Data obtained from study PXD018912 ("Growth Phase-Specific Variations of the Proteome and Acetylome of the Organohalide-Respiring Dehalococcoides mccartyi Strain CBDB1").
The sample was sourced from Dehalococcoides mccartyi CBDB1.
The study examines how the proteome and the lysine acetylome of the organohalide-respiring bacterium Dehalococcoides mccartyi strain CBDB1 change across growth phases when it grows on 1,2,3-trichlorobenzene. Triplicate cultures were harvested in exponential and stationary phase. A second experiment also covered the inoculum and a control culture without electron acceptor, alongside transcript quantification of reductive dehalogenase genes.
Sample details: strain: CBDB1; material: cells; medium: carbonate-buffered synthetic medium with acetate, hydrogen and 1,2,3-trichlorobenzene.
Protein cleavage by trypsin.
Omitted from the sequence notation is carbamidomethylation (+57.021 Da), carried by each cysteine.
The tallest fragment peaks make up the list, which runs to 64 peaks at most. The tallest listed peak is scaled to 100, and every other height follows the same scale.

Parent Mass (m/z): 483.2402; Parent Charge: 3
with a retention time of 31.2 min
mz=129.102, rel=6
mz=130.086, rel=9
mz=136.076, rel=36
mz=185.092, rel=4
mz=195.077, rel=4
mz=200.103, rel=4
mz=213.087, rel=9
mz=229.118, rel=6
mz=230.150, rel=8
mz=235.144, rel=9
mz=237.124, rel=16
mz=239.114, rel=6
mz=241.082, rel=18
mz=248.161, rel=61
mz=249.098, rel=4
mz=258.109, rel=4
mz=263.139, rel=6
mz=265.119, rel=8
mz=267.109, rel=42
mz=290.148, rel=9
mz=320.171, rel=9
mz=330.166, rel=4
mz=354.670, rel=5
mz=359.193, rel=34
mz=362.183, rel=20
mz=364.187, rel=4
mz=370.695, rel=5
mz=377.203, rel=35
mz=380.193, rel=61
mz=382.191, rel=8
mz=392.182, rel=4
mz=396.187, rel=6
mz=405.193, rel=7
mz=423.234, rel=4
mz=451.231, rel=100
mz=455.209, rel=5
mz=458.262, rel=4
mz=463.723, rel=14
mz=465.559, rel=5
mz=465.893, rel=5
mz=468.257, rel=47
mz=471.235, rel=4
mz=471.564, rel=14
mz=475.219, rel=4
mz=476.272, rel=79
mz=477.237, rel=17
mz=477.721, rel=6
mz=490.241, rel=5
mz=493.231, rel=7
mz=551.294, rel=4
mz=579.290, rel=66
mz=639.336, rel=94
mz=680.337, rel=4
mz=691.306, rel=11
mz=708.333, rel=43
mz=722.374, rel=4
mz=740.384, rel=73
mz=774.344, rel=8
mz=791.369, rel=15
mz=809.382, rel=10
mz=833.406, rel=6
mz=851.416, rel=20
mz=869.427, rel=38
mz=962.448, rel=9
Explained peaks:
- 248.161: y2 +TK
- 377.203: y3 +E
- 476.272: y4 +V
- 639.336: y5 +Y
- 320.171: y5(2+)
- 740.384: y6 +T
- 370.695: y6(2+)
- 869.427: y7 +E
- 267.109: b2 +HE
- 380.193: b3 +I
- 451.231: b4 +A
- 579.290: b5 +Q
- 290.148: b5(2+)
- 708.333: b6 +E
- 354.670: b6(2+)
- 809.382: b7 +T
- 405.193: b7(2+)
- 129.102: y1-H2O
- 130.086: y1-NH3
- 230.150: y2-H2O
- 359.193: y3-H2O
- 458.262: y4-H2O
- 722.374: y6-H2O
- 851.416: y7-H2O
- 490.241: y8-H2O(2+)
- 249.098: b2-H2O
- 362.183: b3-H2O
- 691.306: b6-NH3
- 791.369: b7-H2O
- 396.187: b7-H2O(2+)
- 477.721: b8-H2O(2+)
- 239.114: a2
- 423.234: a4
- 551.294: a5
- 680.337: a6
- 477.237: prec-H2O(3+)
- 200.103: int. AQ
- 229.118: int. VE
- 235.144: int. YV-CO
- 237.124: int. TY-CO
- 258.109: int. QE
- 263.139: int. YV
- 265.119: int. TY
- 330.166: int. VET
- 364.187: int. TYV
- 392.182: int. YVE
- 493.231: int. ETYV
- 136.076: Imm-Y
Putative peptide: HEIAQETYVETK, confident, 99%
Chemical formula: C63H98N16O23 | Theoretical neutral mass: 1446.6991 Da | Matched intensity: 86% | Bond coverage: 9 of 11 | Protein: Uncharacterized protein (cbdbA1245, A0A916NZA8) | Protein positions: 74-85 | Taxon: Dehalococcoides mccartyi | Order taken from the database: H1-E2, T11-K12